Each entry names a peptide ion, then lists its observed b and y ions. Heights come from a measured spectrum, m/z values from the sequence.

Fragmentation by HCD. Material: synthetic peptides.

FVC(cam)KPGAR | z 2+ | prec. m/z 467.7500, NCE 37
	pk 175.119 140 (y1)
	pk 247.144 80 (b2)
	pk 344.682 110 (y6(2+))
	pk 345.176 70 (b6(2+))
	pk 394.216 30 (y7(2+))
	pk 400.230 999 (y4)
	pk 528.325 240 (y5)
	pk 688.356 699 (y6)
	pk 787.424 40 (y7)

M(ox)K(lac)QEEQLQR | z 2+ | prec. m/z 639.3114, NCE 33
	pk 175.119 999 (y1)
	pk 303.178 156 (y2)
	pk 348.159 224 (b2)
	pk 416.262 98 (y3)
	pk 544.320 82 (y4)
	pk 673.363 109 (y5)
	pk 802.405 200 (y6)
	pk 930.464 242 (y7)

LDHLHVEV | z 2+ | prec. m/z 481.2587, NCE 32
	pk 118.086 170 (y1)
	pk 229.118 999 (b2)
	pk 247.129 70 (y2)
	pk 308.664 450 (b5(2+))
	pk 346.197 20 (y3)
	pk 358.198 230 (b6(2+))
	pk 366.177 559 (b3)
	pk 367.203 130 (y6(2+))
	pk 422.719 290 (b7(2+))
	pk 424.717 90 (y7(2+))
	pk 479.261 300 (b4)
	pk 483.256 140 (y4)
	pk 596.340 70 (y5)
	pk 616.320 869 (b5)
	pk 715.389 190 (b6)
	pk 733.399 110 (y6)
	pk 844.431 80 (b7)
	pk 848.426 90 (y7)